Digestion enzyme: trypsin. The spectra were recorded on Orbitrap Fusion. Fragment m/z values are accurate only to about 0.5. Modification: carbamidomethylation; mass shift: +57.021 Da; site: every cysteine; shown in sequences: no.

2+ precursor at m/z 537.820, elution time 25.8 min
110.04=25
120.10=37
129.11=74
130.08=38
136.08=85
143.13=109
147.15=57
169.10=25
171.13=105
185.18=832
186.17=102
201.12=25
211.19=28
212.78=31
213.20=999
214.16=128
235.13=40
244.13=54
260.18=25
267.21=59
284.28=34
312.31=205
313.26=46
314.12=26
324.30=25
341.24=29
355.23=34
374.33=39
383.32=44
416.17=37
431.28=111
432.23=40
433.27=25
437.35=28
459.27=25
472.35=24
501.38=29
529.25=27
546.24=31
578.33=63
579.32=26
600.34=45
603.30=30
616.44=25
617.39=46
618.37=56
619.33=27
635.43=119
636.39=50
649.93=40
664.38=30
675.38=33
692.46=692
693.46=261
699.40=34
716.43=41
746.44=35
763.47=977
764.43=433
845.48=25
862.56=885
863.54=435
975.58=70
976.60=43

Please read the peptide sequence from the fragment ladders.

Since the precursor at m/z 537.820 has charge 2+, its neutral mass is 1073.625 Da.

The y ions, taken from the C-terminus, build up from water plus a proton (19.018):
y1 147.15: +128.13 = K/Q
y2 260.18: +113.03 = L/I
y3 374.33: +114.15 = N
y4 431.28: +56.95 = G
y5 578.33: +147.05 = F
y6 635.43: +57.10 = G
y7 692.46: +57.03 = G
y8 763.47: +71.01 = A
y9 862.56: +99.09 = V
y10 975.58: +113.02 = L/I
The whole peptide (MH+) lies 99.05 above the last y ion, matching V

From the N-terminus, the b series, with one proton (1.007) as its origin:
b2 213.20: +212.19 = a gap that may be D + P, or L/I + V (this step gives no order)
b3 312.31: +99.11 = V
b4 383.32: +71.01 = A

The sequence assigned to this spectrum is VLVAGGFGNLK, and its computed mass is 1073.623 Da. These steps cannot tell L from I or K from Q.

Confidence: confident
Assigned peaks: 120.10 imm F, 129.11 y1-H2O, 147.15 y1, 185.18 a2, 213.20 b2, 260.18 y2, 284.28 a3, 312.31 b3, 355.23 a4, 374.33 y3, 383.32 b4, 431.28 y4, 432.23 y4 isotope, 578.33 y5, 579.32 y5 isotope, 616.44 a7, 617.39 y6-H2O, 618.37 y6-NH3, 619.33 y6-NH3 isotope, 635.43 y6, 636.39 y6 isotope, 675.38 y7-NH3, 692.46 y7, 693.46 y7 isotope, 746.44 y8-NH3, 763.47 y8, 764.43 y8 isotope, 845.48 y9-NH3, 862.56 y9, 863.54 y9 isotope, 975.58 y10, 976.60 y10 isotope